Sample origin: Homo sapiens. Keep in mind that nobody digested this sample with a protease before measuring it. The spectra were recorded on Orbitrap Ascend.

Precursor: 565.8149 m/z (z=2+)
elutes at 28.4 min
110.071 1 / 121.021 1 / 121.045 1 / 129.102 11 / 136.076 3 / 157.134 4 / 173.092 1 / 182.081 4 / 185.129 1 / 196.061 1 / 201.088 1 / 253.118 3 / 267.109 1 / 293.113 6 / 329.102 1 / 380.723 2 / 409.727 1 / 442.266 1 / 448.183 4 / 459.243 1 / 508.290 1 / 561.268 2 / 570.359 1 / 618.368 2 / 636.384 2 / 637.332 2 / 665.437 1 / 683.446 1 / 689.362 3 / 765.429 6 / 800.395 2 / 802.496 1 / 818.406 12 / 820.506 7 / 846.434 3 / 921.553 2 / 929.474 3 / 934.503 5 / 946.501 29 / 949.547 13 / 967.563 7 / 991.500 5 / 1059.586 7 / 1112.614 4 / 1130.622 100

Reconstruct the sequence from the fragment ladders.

Taking the precursor at m/z 565.8149 with its charge of 2+, we get a neutral mass of 1129.615 Da.

y-ion ladder, read starting at the C-terminus, from H2O plus a proton (19.018):
y1 182.081: +163.063 = Y
y3 448.183: +266.102 = a gap that could be E + H
y4 561.268: +113.085 = L/I
y5 689.362: +128.094 = K
y6 818.406: +129.044 = E
y7 946.501: +128.095 = K
y8 1059.586: +113.085 = L/I
The whole peptide (MH+) lies 71.04 above the last y ion, matching A

Reading the b ions from the N-terminus, with a proton (1.007) as the start:
b2 185.129: +184.122 = a gap that could be A + L/I
b4 442.266: +257.137 = a gap that could be E + K, or R + T
b5 570.359: +128.093 = K
b6 683.446: +113.087 = L/I
b7 820.506: +137.060 = H
b8 949.547: +129.041 = E
From the last b ion up to MH+ less water: 163.06 = Y

It matches ALKEKIHEY, which is 1129.613 Da by calculation. Caveat: nothing in these steps tells L from I.

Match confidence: confident, 99%
Fragment assignments:
m/z 110.07: imm. H
m/z 136.08: imm. Y
m/z 157.13: a2
m/z 182.08: y1
m/z 185.13: b2
m/z 293.11: y2-H2O
m/z 442.27: b4
m/z 448.18: y3
m/z 508.29: int EKIH
m/z 561.27: y4
m/z 570.36: b5
m/z 665.44: b6-H2O
m/z 683.45: b6
m/z 689.36: y5
m/z 800.40: y6-H2O
m/z 802.50: b7-H2O
m/z 818.41: y6
m/z 820.51: b7
m/z 921.55: a8
m/z 929.47: y7-NH3
m/z 946.50: y7
m/z 949.55: b8
m/z 1059.59: y8
m/z 1130.62: precursor